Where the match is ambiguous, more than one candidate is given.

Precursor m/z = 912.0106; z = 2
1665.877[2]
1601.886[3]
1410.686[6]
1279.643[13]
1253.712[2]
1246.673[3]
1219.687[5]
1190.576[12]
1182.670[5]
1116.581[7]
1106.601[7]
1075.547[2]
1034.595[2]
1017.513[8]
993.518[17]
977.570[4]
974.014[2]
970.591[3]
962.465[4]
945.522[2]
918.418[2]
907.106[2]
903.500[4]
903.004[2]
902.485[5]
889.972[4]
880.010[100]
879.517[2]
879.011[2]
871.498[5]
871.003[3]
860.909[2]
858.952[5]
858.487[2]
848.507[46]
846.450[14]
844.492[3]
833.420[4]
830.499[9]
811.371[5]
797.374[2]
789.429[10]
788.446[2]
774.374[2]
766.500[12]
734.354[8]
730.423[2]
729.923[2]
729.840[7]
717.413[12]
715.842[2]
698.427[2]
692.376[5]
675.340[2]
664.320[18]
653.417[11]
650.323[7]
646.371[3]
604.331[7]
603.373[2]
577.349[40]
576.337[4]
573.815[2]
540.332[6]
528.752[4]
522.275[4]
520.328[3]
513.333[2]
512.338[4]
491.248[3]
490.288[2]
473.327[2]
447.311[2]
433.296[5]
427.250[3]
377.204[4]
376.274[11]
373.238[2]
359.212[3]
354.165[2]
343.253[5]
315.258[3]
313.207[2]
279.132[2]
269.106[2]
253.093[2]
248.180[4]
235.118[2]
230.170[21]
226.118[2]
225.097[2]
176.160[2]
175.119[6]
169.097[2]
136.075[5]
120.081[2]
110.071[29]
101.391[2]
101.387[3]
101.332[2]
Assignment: [+229.1629]-M[+15.9949]NILIFGPN[+0.9840]GSGK[+229.1629]
Est. probability: 0.99
Calculated mass: 1822.0065 Da
Bonds covered: 12 of 12
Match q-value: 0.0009
Protein: Adenylate kinase (adk, A0A6P1ZIH6)
Protein positions: 1-13
Species: Oceanidesulfovibrio marinus
Order not fixed by the main ion series: none
Assigned peaks: 120.081: immonium F, 230.170: tag ion, 376.274: y1+, 377.204: b1+, 427.250: b2-CH4SO+, 433.296: y2+, 491.248: b2+, 520.328: y3+, 540.332: b3-CH4SO+, 576.337: a3+, 577.349: y4+, 604.331: b3+, 653.417: b4-CH4SO+, 692.376: y5+, 717.413: b4+, 766.500: b5-CH4SO+, 789.429: y6+, 830.499: b5+, 846.450: y7+, 880.010: p-CH4SO++, 903.004: p-H2O++, 903.500: p-NH3++, 970.591: b7-CH4SO+, 977.570: b6+, 993.518: y8+, 1034.595: b7+, 1106.601: y9+, 1182.670: b9-CH4SO+, 1219.687: y10+, 1246.673: b9+

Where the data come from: The sample was prepared from Oceanidesulfovibrio marinus. The sample: run type: fraction series; strain: CS1; material: cells. Proteolytic enzyme: trypsin. The measurements used Q Exactive Plus as the mass spectrometer and HCD for fragmentation.